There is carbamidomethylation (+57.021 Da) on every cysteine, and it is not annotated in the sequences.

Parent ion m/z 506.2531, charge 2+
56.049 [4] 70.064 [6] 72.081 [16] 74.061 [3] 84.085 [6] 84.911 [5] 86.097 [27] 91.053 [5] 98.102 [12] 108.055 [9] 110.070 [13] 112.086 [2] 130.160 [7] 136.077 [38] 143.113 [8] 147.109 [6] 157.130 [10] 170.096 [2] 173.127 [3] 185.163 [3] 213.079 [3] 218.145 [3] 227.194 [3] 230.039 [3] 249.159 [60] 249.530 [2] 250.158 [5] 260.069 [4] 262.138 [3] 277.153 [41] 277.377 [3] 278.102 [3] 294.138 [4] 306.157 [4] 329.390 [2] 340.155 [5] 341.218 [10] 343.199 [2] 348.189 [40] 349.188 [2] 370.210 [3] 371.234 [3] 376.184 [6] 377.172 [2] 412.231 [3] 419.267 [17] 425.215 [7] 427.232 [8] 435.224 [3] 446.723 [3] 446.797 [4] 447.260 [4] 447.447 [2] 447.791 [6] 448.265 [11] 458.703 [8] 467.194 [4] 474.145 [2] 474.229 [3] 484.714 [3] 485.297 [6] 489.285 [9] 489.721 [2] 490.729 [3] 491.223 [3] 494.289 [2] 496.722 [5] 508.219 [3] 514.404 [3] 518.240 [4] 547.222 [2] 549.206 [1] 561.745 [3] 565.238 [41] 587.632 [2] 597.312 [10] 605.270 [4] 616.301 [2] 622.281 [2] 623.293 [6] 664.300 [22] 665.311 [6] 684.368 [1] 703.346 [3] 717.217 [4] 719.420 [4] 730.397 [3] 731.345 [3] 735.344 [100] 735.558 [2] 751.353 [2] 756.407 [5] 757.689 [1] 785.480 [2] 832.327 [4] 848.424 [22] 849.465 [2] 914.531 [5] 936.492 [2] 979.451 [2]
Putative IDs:
#1 YLAVGSMDR | 98%
Mods: none
Chemical formula: C43H70N12O14S
Calculated mass: 1010.4855 Da
Mass error: +6.1 ppm
Matched intensity: 56%
Order not fixed by the main ion series: S6-R9
Peak identities:
Imm-V	72.081
Imm-L/I	86.097
Imm-R-NH3	112.086
Imm-Y	136.077
a2+	249.159
b2+	277.153
int LAVG	341.218
b3+	348.189
a4+	419.267
b4+	447.260
y4+	508.219
y5-H2O+	547.222
y5+	565.238
y6+	664.300
y7+	735.344
y8+	848.424

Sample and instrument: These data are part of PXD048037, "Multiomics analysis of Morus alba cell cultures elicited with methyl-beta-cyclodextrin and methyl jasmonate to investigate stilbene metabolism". Derived from Morus alba. Sample details: material: suspension culture cells; extract: total protein, phenol extraction, tryptic digest; time: 24 h. The proteins were cleaved with trypsin. Instrument = 6550 iFunnel Q-TOF LC/MS; fragmentation = CID.